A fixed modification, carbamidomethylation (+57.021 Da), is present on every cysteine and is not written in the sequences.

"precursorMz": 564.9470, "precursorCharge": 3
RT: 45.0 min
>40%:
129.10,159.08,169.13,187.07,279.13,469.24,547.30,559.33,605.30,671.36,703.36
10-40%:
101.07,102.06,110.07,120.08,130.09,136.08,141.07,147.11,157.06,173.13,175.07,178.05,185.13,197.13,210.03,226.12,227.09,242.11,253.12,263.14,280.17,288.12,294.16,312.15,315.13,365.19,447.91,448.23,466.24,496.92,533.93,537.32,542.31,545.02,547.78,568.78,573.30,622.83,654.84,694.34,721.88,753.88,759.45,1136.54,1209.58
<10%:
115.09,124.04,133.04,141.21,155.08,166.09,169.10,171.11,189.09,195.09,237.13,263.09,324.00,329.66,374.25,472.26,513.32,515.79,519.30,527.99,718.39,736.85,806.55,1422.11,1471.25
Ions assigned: imm Q = 101.07, imm E = 102.06, y(1)-H2O = 129.10, y(1)-NH3 = 130.09, y(1) = 147.11, a(2) = 159.08, b(2) = 187.07, y(5)++ = 280.17, b(3) = 288.12, internal PVN(+0.98) = 312.15, y(3) = 374.25, b(5)-H2O = 466.24, y(13)+++ = 469.24, y(10)-CH4SO++ = 515.79, y(5)-NH3 = 542.31, y(10)++ = 547.78, y(5) = 559.33, y(11)-CH4SO++ = 573.30, y(11)++ = 605.30, y(12)-CH4SO++ = 622.83, y(12)++ = 654.84, y(13)-CH4SO++ = 671.36, y(13)-H2O++ = 694.34, y(13)++ = 703.36, y(14)-CH4SO++ = 721.88, y(14)++ = 753.88, y(7) = 759.45, y(11) = 1209.58
Plausible peptides:
1. GETPVN(+0.98)STM(+15.99)SIGQARK	very high
Modified residues: deamidation on N6 and oxidation on M9; Elemental formula: C68H117N21O27S; Theoretical neutral mass: 1691.8148 Da; Explained intensity: 54%; Bonds covered: 9 of 15; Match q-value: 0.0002; Protein match: Guanine nucleotide-binding protein G(I)/G(S)/G(O) subunit gamma-3 (GNG3, P63215); Taxon: Homo sapiens; Residues the ladder does not order: G1-E2, S7-M9, S10-I11, G12-Q13, A14-R15

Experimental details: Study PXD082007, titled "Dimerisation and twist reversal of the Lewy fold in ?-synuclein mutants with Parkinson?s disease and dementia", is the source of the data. The sample was prepared from Homo sapiens. Conditions of this sample: material: brain; extract: sarkosyl-insoluble fraction; method: label-free LC-MS/MS, Q Exactive Plus. Proteolytic enzyme: trypsin. Spectra were acquired by HCD fragmentation.